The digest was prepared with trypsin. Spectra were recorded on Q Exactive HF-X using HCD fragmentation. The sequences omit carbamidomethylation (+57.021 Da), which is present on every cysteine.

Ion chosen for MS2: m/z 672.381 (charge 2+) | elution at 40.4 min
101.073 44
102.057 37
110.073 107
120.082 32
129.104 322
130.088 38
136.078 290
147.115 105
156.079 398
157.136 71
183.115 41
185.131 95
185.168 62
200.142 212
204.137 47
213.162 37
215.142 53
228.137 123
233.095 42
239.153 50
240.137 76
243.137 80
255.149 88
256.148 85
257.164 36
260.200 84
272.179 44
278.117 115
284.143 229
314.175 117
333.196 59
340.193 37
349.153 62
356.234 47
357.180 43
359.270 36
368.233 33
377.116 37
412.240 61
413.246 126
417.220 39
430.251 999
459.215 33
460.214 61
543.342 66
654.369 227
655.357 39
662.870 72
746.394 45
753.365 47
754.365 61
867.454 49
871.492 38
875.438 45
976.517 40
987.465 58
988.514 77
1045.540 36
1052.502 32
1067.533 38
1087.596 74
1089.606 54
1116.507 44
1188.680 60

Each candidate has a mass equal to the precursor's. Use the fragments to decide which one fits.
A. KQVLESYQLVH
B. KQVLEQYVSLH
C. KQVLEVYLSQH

Candidate A. Matched b and y ion counts: 12 for A, 8 for B and 8 for C.

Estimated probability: 99%
Matched peaks: [(156.08, "y1+"), (255.15, "y2+"), (368.23, "y3+"), (746.39, "y6+"), (875.44, "y7+"), (988.51, "y8+"), (1087.60, "y9+"), (257.16, "b2+"), (356.23, "b3+"), (976.52, "b8+"), (1089.61, "b9+"), (1188.68, "b10+"), (239.15, "b2-H2O+"), (240.14, "b2-NH3+"), (101.07, "immonium Q"), (102.06, "immonium E"), (110.07, "immonium H"), (136.08, "immonium Y")]